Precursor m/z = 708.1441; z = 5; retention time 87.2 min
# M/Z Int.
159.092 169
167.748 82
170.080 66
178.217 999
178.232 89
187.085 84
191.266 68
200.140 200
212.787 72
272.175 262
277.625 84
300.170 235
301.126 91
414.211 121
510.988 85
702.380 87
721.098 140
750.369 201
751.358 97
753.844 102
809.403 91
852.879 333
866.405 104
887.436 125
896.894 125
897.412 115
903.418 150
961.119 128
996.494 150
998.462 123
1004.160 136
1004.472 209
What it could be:
1. IWNLEGVQTAHFVLHSPGMSVC[+57.0215]WHPEETFK [0.60]
2. other [0.40]
Assigned peaks: 750.369: y6, 887.436: y7, 852.879: y14^2+, 866.405: y22^3+, 961.119: y25^3+, 300.170: b2, 414.211: b3, 272.175: a2, 159.092: immonium W

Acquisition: Biological source: Homo sapiens. Recorded for this sample: strain: HEK293T; material: cells; genotype: mysterin RING finger and RZ finger mutant (H4014N/H4509A) overexpression; extract: K-ε-GG ubiquitin remnant peptide enrichment. Digestion: trypsin. Recorded with HCD fragmentation (instrument: Orbitrap Fusion Lumos).